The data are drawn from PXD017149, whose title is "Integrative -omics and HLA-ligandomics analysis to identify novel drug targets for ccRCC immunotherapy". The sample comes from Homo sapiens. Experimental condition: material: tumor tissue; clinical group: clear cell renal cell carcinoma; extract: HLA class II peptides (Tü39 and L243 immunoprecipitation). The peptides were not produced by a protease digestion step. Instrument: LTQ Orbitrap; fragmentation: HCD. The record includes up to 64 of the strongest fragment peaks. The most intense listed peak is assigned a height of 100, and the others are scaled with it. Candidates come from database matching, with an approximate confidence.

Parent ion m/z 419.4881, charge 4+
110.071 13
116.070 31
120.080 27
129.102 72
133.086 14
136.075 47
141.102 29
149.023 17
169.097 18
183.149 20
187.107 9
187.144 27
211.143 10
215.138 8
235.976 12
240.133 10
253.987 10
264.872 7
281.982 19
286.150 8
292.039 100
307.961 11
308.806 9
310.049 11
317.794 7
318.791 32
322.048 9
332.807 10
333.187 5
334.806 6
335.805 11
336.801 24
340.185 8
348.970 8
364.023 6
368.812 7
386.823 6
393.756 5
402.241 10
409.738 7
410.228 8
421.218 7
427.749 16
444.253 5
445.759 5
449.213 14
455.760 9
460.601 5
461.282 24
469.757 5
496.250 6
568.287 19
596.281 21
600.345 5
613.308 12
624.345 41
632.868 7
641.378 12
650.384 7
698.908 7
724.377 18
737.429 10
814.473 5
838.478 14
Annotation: 461.28 = y(4); 624.35 = y(5) +Y; 737.43 = y(6) +L; 838.48 = y(7) +T; 286.15 = b(2) +RE; 449.21 = b(3) +Y; 596.28 = b(4) +F; 724.38 = b(5) +K; 469.76 = b(7)++ +IT; 129.10 = y(1)-H2O; 116.07 = y(2)-NH3++; 444.25 = y(4)-NH3; 410.23 = b(6)-H2O++; 421.22 = a(3); 568.29 = a(4); 120.08 = F immonium; 136.08 = Y immonium
Best candidate: REYFKITLYGRTK
Conf.: 0.99
Alternative assignments: none close
Modified residues: none
Molecular formula: C78H123N21O20
Precursor error: -1.2 ppm
Intensity explained: 38%
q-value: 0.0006
Source protein: Neutrophil gelatinase-associated lipocalin (LCN2, P80188)
Taxon: Homo sapiens
Precursor neutral mass: 1673.923 Da
Residues whose order the peaks leave open: R1-E2, G10-K13